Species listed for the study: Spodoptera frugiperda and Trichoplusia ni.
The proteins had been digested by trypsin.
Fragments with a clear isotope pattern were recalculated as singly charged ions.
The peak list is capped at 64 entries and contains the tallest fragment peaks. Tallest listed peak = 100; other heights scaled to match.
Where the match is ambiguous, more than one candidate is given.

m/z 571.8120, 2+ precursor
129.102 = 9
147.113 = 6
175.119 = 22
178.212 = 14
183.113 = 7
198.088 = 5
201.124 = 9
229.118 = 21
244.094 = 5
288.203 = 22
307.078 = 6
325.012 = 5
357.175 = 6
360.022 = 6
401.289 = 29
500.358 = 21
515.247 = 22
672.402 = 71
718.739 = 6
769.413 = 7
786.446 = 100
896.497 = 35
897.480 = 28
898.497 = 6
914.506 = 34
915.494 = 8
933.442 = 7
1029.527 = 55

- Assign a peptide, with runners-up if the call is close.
  LDQNGDVILR (0.99)

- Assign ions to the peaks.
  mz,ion
175.119,y(1)
201.124,a(2)
229.118,b(2)
244.094,int DQ
288.203,y(2)
357.175,b(3)
401.289,y(3)
500.358,y(4)
672.402,y(6)
769.413,y(7)-NH3
786.446,y(7)
896.497,y(8)-H2O
897.480,y(8)-NH3
914.506,y(8)
1029.527,y(9)

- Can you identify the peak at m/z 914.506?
  m/z 914.506 represents y(8), namely the last 8 residues (QNGDVILR), charge 1+.

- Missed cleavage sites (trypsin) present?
  Zero.

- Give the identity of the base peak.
  The m/z 786.446 peak is y(7), meaning the last 7 residues (NGDVILR), charge 1+.

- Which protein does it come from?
  MOXD1 homolog 1-like (LOC113499082, A0A7E5W3P6, Trichoplusia ni), residues 86 to 95.